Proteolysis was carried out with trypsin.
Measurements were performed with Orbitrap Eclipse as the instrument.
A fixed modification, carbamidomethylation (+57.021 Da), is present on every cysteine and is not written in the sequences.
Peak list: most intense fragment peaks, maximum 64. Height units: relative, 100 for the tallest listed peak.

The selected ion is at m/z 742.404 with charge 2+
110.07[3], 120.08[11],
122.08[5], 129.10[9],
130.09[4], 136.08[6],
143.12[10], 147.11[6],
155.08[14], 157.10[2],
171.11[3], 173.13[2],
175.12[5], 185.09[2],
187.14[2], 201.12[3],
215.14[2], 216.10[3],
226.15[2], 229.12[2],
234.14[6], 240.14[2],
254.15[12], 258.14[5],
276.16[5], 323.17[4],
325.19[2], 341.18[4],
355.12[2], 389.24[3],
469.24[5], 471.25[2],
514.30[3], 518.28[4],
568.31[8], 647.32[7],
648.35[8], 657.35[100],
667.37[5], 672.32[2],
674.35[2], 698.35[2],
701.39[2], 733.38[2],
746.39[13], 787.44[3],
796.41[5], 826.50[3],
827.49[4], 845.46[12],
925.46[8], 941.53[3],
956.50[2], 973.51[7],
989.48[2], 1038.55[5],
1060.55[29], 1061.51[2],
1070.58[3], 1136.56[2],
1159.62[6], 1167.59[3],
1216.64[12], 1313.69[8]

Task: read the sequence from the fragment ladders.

With a charge of 2+, the precursor at m/z 742.404 amounts to 1482.793 Da as a neutral molecule.

y ladder (C-terminus first), start = water + proton (19.018):
y1 147.11: +128.09 = K
y2 276.16: +129.05 = E
y3 389.24: +113.08 = L/I
y4 518.28: +129.04 = E
y5 647.32: +129.04 = E
y6 746.39: +99.07 = V
y7 845.46: +99.07 = V
y8 973.51: +128.05 = Q
y9 1060.55: +87.04 = S
y10 1159.62: +99.07 = V
y11 1216.64: +57.02 = G
y12 1313.69: +97.05 = P
The last y ion falls 170.11 short of MH+, which corresponds to a gap consistent with A + V, or G + L/I

Series: b; read from: N-terminus; start: a proton (1.007):
b2 171.11: +170.10 = a gap consistent with A + V, or G + L/I
b4 325.19: +154.08 = a gap consistent with G + P

These steps get as far as (170.10 Da)PGVSQVVEELEK, leaving the gaps open. L stands for leucine or isoleucine, which have the same mass.

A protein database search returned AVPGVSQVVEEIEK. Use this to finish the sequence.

170.10: AV, 170.106 by calculation
Peptide mass: 1482.793 Da (calculated).

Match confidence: 0.99
What each peak is:
ion	m/z
y_12 2+	657.35
y_9	1060.55
internal PG	155.08
y_6	746.39
y_7	845.46
internal VPG	254.15
y_11	1216.64
a_2	143.12
y_1-H2O	129.10
y_12-H2O 2+	648.35
y_12	1313.69
internal PGVSQV	568.31
y_8	973.51
y_5	647.32
y_10	1159.62
y_1	147.11
y_2-H2O	258.14
internal PGVSQ	469.24
y_2	276.16
y_4	518.28
y_1-NH3	130.09
internal PGVS	341.18
internal SQ	216.10
b_2	171.11
internal VE-CO	201.12
y_3	389.24
b_4	325.19
internal VE	229.12
internal VEEI	471.25
internal GV	157.10
y_8-NH3	956.50